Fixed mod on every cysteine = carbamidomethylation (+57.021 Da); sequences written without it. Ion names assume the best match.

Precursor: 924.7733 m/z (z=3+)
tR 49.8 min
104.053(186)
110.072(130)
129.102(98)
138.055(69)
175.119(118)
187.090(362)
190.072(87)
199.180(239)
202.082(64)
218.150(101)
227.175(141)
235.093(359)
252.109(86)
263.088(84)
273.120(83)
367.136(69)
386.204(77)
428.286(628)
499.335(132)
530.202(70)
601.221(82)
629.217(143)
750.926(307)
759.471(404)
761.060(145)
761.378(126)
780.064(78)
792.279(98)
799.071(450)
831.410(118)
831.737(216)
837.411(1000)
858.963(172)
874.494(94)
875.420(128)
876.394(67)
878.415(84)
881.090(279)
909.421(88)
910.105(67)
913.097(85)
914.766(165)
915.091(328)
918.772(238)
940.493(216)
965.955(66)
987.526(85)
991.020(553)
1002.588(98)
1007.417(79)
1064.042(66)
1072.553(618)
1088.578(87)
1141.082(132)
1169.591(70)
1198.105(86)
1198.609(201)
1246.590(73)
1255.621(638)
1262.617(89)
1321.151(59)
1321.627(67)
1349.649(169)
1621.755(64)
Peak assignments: 175.119 y1, 759.471 y7, 874.494 y8, 1002.588 y9, 750.926 y13²⁺, 858.963 y15²⁺, 940.493 y16²⁺, 991.020 y17²⁺, 1072.553 y18²⁺, 1141.082 y19²⁺, 1169.591 y20²⁺, 1198.105 y21²⁺, 799.071 y21³⁺, 1255.621 y22²⁺, 837.411 y22³⁺, 881.090 y23³⁺, 263.088 b2, 629.217 b6, 792.279 b7, 1007.417 b17²⁺, 1064.042 y18-NH3²⁺, 235.093 a2, 601.221 a6, 918.772 precursor-H2O³⁺, 199.180 int. LI-CO, 227.175 int. LI, 252.109 int. GGH, 367.136 int. N[Deamidated]GGH, 104.053 Imm-M, 110.072 Imm-H, 1198.609 y21²⁺+i
Peptide: MMN[Deamidated]GGHYTYSENRVEKDGLILTSR [confident]
Mods: deamidation on N3 | Formula: C117H186N34O40S2 | Monoisotopic mass: 2771.3007 Da | Precursor error: -0.9 ppm | Share of listed intensity explained: 64% | Cleavages seen: 14 of 23 | From protein: Parkinson disease protein 7 (PARK7, Q99497) | Protein positions: 133-156 | Residues the ladder does not order: S10-E11, N12-E15, G18-S23

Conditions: The specimen is from Homo sapiens. Proteolytic enzyme: trypsin. Dissociation method: HCD.